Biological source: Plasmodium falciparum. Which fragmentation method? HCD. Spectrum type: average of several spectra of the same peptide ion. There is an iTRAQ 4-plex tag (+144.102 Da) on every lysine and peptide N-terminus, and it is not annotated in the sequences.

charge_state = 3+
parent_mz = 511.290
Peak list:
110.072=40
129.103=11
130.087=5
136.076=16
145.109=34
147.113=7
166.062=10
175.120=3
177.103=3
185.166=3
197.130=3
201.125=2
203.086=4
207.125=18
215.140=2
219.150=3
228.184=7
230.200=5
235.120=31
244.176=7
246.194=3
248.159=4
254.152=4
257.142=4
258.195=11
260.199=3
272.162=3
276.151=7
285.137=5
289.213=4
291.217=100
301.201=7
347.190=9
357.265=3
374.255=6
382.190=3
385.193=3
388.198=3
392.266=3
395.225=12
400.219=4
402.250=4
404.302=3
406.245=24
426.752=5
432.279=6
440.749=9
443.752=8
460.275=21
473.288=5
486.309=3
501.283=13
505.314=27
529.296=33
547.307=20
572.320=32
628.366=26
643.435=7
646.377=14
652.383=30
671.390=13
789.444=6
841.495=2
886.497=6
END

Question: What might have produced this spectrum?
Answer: MALSVPHFVDK, probability 99%

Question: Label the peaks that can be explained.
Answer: 110.072 = imm. H | 145.109 = cleaved tag | 197.130 = internal-VP | 201.125 = internal-LS | 207.125 = internal-PH-CO | 235.120 = internal-PH | 248.159 = a1 | 254.152 = internal-ALS-H2O | 257.142 = internal-HF-CO | 272.162 = internal-ALS | 276.151 = b1 | 285.137 = internal-HF | 291.217 = y1 | 347.190 = b2 | 382.190 = internal-PHF | 395.225 = y5 2+ | 406.245 = y2 | 432.279 = a3 | 440.749 = b7 2+ | 443.752 = y6 2+ | 460.275 = b3 | 505.314 = y3 | 529.296 = b4-H2O | 547.307 = b4 | 628.366 = b5-H2O | 646.377 = b5 | 652.383 = y4 | 789.444 = y5 | 886.497 = y6

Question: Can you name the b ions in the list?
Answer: b1, b2, b3, b4, b5 and b7.